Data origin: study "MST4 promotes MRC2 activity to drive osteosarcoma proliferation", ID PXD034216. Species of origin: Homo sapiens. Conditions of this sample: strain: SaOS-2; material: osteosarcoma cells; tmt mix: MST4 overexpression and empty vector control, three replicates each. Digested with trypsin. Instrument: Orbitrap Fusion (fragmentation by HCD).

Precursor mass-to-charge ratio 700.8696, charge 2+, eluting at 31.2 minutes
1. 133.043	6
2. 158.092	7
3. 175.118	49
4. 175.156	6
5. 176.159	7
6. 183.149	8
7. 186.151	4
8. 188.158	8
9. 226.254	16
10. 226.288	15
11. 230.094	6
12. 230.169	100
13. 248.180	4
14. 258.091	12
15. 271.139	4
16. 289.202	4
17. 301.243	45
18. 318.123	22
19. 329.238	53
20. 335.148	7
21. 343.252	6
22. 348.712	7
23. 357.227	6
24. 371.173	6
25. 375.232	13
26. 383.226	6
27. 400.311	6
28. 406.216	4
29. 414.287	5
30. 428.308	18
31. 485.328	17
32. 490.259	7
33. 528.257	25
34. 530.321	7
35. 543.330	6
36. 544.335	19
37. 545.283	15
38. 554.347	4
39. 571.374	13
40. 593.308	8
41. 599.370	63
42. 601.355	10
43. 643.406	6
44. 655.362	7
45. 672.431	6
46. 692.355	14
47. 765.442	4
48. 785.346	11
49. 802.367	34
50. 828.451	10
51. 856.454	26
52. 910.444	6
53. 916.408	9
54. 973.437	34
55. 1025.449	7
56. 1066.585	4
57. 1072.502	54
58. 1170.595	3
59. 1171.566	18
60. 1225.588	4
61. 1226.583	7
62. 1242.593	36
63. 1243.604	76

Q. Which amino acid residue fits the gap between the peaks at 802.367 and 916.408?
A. Delta = 114.041; match: asparagine (N) (residue mass 114.043).

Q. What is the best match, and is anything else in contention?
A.
#1 (tmt)-VVGNPC(cam)PIC(cam)R	99%

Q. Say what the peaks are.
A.
- 133.043: immonium C(cam)
- 158.092: y1-NH3
- 175.118: y1
- 230.094: PC(cam)-CO internal
- 230.169: whole tag
- 258.091: PC(cam) internal
- 271.139: VGN internal
- 301.243: a1
- 318.123: y2-NH3
- 329.238: b1
- 335.148: y2
- 371.173: C(cam)PI internal
- 400.311: a2
- 428.308: b2
- 485.328: b3
- 528.257: y4-NH3
- 545.283: y4
- 571.374: a4
- 599.370: b4
- 692.355: parent-NH3^2
- 785.346: y6-NH3
- 802.367: y6
- 856.454: b6
- 916.408: y7
- 973.437: y8
- 1066.585: b8
- 1072.502: y9

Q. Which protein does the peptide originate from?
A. Small ribosomal subunit protein mS40 (MRPS18B, Q9Y676), residues 100 to 109.